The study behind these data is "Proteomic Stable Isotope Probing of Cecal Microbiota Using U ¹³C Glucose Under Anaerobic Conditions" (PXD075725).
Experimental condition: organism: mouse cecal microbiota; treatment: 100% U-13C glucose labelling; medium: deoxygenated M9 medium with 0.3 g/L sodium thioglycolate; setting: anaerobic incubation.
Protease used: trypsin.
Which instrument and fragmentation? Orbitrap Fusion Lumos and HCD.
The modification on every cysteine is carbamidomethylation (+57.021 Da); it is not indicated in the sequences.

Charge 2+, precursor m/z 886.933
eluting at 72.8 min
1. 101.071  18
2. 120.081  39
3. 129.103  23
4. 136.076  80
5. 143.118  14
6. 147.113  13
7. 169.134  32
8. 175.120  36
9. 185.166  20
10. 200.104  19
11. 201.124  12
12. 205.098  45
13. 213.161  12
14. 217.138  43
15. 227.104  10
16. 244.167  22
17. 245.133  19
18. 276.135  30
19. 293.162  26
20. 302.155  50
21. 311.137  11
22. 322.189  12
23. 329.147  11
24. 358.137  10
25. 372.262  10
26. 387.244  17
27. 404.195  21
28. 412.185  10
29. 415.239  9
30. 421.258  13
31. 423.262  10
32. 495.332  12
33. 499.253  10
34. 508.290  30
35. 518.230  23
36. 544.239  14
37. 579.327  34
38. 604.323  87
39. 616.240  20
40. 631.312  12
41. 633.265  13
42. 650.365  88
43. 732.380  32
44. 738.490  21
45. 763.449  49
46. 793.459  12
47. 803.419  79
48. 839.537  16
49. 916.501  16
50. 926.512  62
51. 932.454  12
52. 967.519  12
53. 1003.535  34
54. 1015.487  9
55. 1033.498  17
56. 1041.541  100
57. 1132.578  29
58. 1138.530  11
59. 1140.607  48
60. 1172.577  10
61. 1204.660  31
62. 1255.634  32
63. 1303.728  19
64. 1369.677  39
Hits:
1) FGAQNDVDYIAASFVR	almost certain
Calculated monoisotopic mass: 1771.8529 Da | Share of listed intensity explained: 48% | Bond coverage: 13 of 15 | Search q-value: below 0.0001 | Measured neutral mass: 1771.851 Da
Explained peaks: imm Q (101.07), imm F (120.08), imm Y (136.08), y1 (175.12), int AQ (200.10), b2 (205.10), b3 (276.14), int NDV (329.15), int QND (358.14), b4 (404.20), y3 (421.26), y4 (508.29), y5 (579.33), b6-NH3 (616.24), b6 (633.27), y6 (650.37), y7 (763.45), y8 (926.51), y9 (1041.54), y10 (1140.61), y11 (1255.63), y12 (1369.68)